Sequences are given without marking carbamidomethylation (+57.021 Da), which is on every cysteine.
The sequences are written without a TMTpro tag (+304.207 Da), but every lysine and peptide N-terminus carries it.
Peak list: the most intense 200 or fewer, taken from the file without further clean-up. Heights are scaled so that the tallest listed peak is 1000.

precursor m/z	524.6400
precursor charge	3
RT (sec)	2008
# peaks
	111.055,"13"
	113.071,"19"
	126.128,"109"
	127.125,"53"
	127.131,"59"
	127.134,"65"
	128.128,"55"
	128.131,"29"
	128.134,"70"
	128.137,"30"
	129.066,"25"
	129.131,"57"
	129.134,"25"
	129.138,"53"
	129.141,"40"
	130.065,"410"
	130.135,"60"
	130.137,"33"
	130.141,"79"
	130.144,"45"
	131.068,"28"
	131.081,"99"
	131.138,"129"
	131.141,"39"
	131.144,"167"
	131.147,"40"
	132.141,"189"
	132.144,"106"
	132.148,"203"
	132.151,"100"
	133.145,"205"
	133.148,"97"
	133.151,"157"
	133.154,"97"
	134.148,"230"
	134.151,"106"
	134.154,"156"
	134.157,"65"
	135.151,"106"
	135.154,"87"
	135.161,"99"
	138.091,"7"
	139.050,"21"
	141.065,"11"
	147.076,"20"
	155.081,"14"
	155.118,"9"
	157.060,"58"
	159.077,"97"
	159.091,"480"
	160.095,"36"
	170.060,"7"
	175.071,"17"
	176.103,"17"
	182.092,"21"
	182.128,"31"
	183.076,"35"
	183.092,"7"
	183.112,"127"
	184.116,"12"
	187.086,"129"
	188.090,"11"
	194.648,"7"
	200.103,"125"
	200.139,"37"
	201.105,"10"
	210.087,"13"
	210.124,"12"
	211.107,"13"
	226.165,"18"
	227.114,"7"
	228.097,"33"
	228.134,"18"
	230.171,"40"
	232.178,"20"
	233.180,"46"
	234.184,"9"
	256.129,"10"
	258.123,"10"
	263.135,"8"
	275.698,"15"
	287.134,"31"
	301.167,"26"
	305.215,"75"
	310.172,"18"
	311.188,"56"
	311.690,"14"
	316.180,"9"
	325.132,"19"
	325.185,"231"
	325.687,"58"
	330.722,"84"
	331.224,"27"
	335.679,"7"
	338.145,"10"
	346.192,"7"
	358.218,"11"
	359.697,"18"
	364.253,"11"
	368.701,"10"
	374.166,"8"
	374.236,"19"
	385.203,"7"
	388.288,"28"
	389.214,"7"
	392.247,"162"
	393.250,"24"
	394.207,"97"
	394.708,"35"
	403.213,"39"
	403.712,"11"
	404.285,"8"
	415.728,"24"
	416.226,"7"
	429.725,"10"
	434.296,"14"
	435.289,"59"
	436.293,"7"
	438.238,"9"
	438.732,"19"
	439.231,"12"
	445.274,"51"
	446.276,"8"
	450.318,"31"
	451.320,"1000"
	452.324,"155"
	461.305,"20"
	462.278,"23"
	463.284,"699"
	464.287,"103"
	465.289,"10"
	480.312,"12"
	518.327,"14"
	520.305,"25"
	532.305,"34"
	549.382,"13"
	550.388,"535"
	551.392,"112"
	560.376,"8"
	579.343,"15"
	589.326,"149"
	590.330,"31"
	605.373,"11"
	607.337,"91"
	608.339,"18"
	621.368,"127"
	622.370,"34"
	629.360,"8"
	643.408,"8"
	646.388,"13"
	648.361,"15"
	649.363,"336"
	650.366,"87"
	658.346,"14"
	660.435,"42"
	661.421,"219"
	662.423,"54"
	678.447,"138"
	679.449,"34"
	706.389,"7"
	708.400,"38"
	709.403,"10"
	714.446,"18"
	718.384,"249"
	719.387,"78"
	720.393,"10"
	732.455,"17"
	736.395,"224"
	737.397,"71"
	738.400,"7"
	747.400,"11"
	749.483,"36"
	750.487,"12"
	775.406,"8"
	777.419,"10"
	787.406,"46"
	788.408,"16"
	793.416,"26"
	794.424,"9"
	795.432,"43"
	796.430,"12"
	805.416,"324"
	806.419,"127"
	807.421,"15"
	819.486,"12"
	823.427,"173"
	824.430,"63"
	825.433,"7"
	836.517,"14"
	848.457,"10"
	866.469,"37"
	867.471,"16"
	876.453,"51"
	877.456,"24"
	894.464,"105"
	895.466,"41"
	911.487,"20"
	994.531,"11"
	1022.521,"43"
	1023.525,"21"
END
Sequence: SAWSSAQVK
Estimated probability: 99%
Other contenders: none
Formula: C58[13C]14H116N14[15N]4O20 | Calculated mass: 1570.8964 Da | Error: +1.1 ppm | Matched intensity: 79% | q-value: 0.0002 | Source protein: Neutral cholesterol ester hydrolase 1 (NCEH1, Q6PIU2) | Organism: Homo sapiens | Measured neutral mass: 1570.898 Da | Order not shown by the fragments: none
Matched peaks:
451.320	y1
463.284	b2
550.388	y2
159.091	immonium W
649.363	b3
805.416	b5-H2O
718.384	b4-H2O
134.148	reporter
736.395	b4
661.421	y3-NH3
133.145	reporter
132.148	reporter
132.141	reporter
823.427	b5
131.144	reporter
392.247	b1
133.151	reporter
134.154	reporter
452.324	y1 isotope
678.447	y3
131.138	reporter
806.419	b5-H2O isotope
621.368	a3
200.103	int(AQ)
551.392	y2 isotope
126.128	reporter
135.151	reporter
134.151	reporter
132.144	reporter
894.464	b6
464.287	b2 isotope
132.151	reporter
131.081	int(SA-CO)
135.161	reporter
159.077	int(SA)
133.148	reporter
133.154	reporter
135.154	reporter
650.366	b3 isotope
130.141	reporter
719.387	b4-H2O isotope
305.215	tag ion
737.397	b4 isotope
128.134	reporter
127.134	reporter
134.157	reporter
824.430	b5 isotope
130.135	reporter
127.131	reporter
435.289	a2
157.060	int(SS-H2O)
129.131	reporter
128.128	reporter
662.423	y3-NH3 isotope
127.125	reporter
129.138	reporter
876.453	b6-H2O
445.274	b2-H2O
130.144	reporter
795.432	a5
1022.521	b7
660.435	y3-H2O
895.466	b6 isotope
131.147	reporter
129.141	reporter
131.141	reporter
708.400	a4
200.139	int(QV-CO)
866.469	a6
160.095	immonium W isotope
749.483	y4
622.370	a3 isotope
679.449	y3 isotope
130.137	reporter
287.134	int(SAQ)
128.137	reporter
128.131	reporter
129.134	reporter
877.456	b6-H2O isotope
393.250	b1 isotope
462.278	y6^2+
1023.525	b7 isotope
147.076	int(SS-CO)
228.134	int(QV)
226.165	y1^2+
175.071	int(SS)
732.455	y4-NH3
867.471	a6 isotope
807.421	b5-H2O 2nd isotope
275.698	y2^2+
434.296	y1-NH3
836.517	y5
750.487	y4 isotope
796.430	a5 isotope
819.486	y5-NH3
364.253	a1
141.065	int(SA-H2O)
994.531	a7
709.403	a4 isotope
720.393	b4-H2O 2nd isotope
258.123	int(AW)
201.105	int(AQ) isotope
465.289	b2 2nd isotope
374.166	int(SSAQ)
446.276	b2-H2O isotope
825.433	b5 2nd isotope
436.293	a2 isotope
738.400	b4 2nd isotope

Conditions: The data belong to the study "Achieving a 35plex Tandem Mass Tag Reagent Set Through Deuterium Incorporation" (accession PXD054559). Biological source: Homo sapiens. The sample: material: cells. Enzyme: trypsin. Peptides were fragmented with HCD.